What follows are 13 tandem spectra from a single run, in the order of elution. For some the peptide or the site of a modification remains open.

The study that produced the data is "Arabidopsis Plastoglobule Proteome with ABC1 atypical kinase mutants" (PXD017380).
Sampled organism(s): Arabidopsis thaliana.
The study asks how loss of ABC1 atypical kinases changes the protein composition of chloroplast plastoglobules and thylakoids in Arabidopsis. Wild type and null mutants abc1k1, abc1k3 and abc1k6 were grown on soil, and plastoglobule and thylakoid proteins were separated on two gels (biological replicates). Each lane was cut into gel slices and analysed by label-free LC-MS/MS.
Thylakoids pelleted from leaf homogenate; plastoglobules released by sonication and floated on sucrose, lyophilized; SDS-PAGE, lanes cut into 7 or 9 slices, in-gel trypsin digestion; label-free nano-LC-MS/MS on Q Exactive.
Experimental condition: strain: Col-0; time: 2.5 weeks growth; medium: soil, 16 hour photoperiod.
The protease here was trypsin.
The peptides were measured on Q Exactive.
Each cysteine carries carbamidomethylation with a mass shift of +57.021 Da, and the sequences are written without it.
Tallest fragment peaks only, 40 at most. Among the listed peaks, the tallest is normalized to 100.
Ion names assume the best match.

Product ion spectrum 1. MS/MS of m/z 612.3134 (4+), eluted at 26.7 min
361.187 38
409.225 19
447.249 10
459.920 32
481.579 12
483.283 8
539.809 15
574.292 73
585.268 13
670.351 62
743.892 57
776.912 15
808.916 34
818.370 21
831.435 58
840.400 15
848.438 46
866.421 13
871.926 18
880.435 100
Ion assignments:
- y3, 361.187
- b10(3+), 409.225
- b9(2+), 539.809
- y5, 574.292
- b11(2+), 670.351
- b12(2+), 743.892
- y8, 831.435
- b15-NH3(2+), 871.926
- b15(2+), 880.435
ID: KRPISRPENM(ox)NFESGINVADR
Conf.: fairly high, 90%

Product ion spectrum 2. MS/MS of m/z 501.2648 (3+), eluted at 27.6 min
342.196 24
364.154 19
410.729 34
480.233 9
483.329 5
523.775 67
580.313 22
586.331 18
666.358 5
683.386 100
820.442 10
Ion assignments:
- y6(2+), 342.196
- y7(2+), 410.729
- y9(2+), 523.775
- y10(2+), 580.313
- y5, 586.331
- y6-NH3, 666.358
- y6, 683.386
- y7, 820.442
ID: ENVLPEHPPSVQR
Conf.: fairly high, 90%

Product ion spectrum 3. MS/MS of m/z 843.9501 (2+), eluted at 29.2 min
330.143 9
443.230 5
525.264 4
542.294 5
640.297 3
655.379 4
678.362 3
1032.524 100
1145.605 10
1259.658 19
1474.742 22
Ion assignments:
- int(SQN), 330.143
- b5-NH3, 525.264
- b5, 542.294
- b6, 655.379
- y6, 678.362
- y9, 1032.524
- y10, 1145.605
- y11, 1259.658
- y13, 1474.742
ID: VISQNLPQETTTVEK
Conf.: fairly high, 90%

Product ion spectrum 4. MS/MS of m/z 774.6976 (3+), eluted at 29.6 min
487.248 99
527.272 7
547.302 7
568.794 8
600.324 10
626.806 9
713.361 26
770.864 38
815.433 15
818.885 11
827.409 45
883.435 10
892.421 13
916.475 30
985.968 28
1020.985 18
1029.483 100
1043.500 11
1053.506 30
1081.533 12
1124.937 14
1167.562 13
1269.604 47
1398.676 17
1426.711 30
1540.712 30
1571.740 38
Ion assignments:
- y4, 487.248
- y9(2+), 527.272
- y10-H2O(2+), 568.794
- y5, 600.324
- y11-NH3(2+), 626.806
- y13(2+), 713.361
- y14(2+), 770.864
- y7, 815.433
- y15-NH3(2+), 818.885
- y15(2+), 827.409
- y8, 916.475
- y18(2+), 985.968
- y19-NH3(2+), 1020.985
- y19(2+), 1029.483
- y11, 1269.604
- y14, 1540.712
ID: YTSSTELDGVDTHTSQIPNEK
Conf.: high, 99%

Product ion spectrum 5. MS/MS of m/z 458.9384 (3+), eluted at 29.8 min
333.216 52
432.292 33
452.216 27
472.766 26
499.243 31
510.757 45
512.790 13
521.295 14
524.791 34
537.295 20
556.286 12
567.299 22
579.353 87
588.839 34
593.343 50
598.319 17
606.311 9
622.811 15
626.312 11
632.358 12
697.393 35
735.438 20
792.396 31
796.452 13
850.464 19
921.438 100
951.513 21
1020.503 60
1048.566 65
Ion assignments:
- y3, 333.216
- b10-H2O(2+), 512.790
- y10(2+), 524.791
- y5, 579.353
- y11(2+), 588.839
- b7, 697.393
- y7, 735.438
- b8, 796.452
- y8, 850.464
- y9, 951.513
- y10, 1048.566
ID: VVKPTDGVFVSVK
Conf.: high, 99%

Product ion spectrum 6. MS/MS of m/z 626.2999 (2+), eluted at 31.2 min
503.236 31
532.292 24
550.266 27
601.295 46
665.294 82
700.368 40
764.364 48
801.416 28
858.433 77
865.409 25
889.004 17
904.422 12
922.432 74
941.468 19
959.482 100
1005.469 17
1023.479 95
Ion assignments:
- y9-H2O(2+), 503.236
- y4, 550.266
- y5-CH4SO, 601.295
- y5, 665.294
- y6-CH4SO, 700.368
- y6, 764.364
- y7-CH4SO, 801.416
- y8-CH4SO, 858.433
- y7, 865.409
- y8-H2O, 904.422
- y8, 922.432
- y9-CH4SO, 959.482
- y9-H2O, 1005.469
- y9, 1023.479
ID: DITGTVDEVM(ox)R
Conf.: high, 99%

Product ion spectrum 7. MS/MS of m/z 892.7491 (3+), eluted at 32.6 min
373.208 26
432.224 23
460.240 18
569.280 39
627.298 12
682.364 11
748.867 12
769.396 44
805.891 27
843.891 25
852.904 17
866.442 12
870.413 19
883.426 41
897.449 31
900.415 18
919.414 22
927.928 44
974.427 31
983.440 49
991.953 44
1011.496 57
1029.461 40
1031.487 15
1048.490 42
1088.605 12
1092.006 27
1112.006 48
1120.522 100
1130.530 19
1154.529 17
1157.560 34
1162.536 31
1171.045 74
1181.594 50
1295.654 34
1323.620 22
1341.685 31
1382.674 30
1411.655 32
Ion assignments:
- y4, 432.224
- y5, 569.280
- y6, 682.364
- y14(2+), 748.867
- y7, 769.396
- y15(2+), 805.891
- y16(2+), 870.413
- y8, 897.449
- b9-H2O, 919.414
- y17(2+), 927.928
- y18-NH3(2+), 983.440
- y18(2+), 991.953
- y9, 1011.496
- y19(2+), 1048.490
- y20(2+), 1092.006
- y21-NH3(2+), 1112.006
- y21(2+), 1120.522
- y22-NH3(2+), 1162.536
- y22(2+), 1171.045
- y11, 1181.594
- y12, 1295.654
- y13, 1382.674
ID: TSFTGSLQDENNSNGLNQSLHDAAR
Conf.: high, 99%

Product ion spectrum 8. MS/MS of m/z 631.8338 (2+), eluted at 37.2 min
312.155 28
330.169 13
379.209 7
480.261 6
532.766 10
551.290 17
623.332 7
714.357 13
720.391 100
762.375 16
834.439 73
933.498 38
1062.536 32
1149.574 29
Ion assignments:
- b3-H2O, 312.155
- b3, 330.169
- y3, 379.209
- y5, 623.332
- y6, 720.391
- y7, 834.439
- y8, 933.498
- y9, 1062.536
- y10, 1149.574
ID: LSEVNPMLGFR
Conf.: high, 99%

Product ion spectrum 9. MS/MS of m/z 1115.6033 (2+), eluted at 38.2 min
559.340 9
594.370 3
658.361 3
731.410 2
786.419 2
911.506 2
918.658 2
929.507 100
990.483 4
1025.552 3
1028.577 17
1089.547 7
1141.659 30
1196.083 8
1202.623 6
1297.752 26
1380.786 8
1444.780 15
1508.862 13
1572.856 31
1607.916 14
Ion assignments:
- b6, 658.361
- y7, 731.410
- b7, 786.419
- y9-H2O, 911.506
- y9, 929.507
- b9, 990.483
- b10-CH4SO, 1025.552
- y10, 1028.577
- b10, 1089.547
- y11, 1141.659
- b11, 1202.623
- y13, 1297.752
- y14-CH4SO, 1380.786
- y14, 1444.780
- y15, 1572.856
- y16-CH4SO, 1607.916
ID: VLQAM(ox)VQM(ox)GVLVPTGDLTAVR
Conf.: fairly high, 90%

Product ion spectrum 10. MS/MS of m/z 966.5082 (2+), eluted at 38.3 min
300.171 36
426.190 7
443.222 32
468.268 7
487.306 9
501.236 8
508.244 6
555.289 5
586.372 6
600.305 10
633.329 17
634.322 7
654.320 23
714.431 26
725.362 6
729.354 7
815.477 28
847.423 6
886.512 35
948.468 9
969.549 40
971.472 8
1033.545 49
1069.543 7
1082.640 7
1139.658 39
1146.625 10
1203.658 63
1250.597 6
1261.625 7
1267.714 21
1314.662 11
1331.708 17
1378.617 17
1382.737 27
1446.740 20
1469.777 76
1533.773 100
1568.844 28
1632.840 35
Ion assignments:
- b2, 300.171
- b4-H2O, 468.268
- y4, 487.306
- y5, 586.372
- y7, 714.431
- b6, 729.354
- y8, 815.477
- y9, 886.512
- y10-CH4SO, 969.549
- y10, 1033.545
- y11-CH4SO, 1082.640
- y12-CH4SO, 1139.658
- y11, 1146.625
- y12, 1203.658
- y13-CH4SO, 1267.714
- y13-NH3, 1314.662
- y13, 1331.708
- y14-CH4SO, 1382.737
- y14, 1446.740
- y15-CH4SO, 1469.777
- y15, 1533.773
- y16-CH4SO, 1568.844
- y16, 1632.840
ID: WLVSDQGIM(ox)ATGAVNVVR
Conf.: high, 99%

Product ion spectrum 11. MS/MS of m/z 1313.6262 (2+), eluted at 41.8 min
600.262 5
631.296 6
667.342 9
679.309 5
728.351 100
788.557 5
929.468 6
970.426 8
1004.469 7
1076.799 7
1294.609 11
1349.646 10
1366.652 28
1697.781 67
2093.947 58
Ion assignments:
- y5, 631.296
- y6, 728.351
- b9, 929.468
- y14, 1697.781
ID: FSVQAPGEIPFNGIYYDPPEEEK
Conf.: low, 60%

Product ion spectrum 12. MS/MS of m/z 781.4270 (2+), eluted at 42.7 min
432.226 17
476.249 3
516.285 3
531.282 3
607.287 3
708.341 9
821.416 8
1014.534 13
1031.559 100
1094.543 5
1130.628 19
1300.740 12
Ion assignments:
- b4, 432.226
- y4, 476.249
- y9(2+), 516.285
- y5, 607.287
- y6, 708.341
- y7, 821.416
- y9-NH3, 1014.534
- y9, 1031.559
- y10, 1130.628
- y12, 1300.740
ID: NFGLVPLLTMNNTK
Conf.: high, 99%

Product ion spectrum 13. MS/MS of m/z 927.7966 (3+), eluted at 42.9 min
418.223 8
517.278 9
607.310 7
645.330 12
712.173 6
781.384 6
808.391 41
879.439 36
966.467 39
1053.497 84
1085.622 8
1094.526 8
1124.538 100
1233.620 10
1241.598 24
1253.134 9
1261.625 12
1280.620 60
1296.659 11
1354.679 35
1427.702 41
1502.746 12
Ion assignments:
- y5, 517.278
- y6, 645.330
- y7, 808.391
- y8, 879.439
- y9, 966.467
- y10, 1053.497
- b10, 1094.526
- y11, 1124.538
- b11, 1241.598
- y13, 1280.620
- b12, 1354.679
- y14, 1427.702
ID: LFNSGNFEKGFIFGVASSAYQVEGGR
Conf.: fairly high, 90%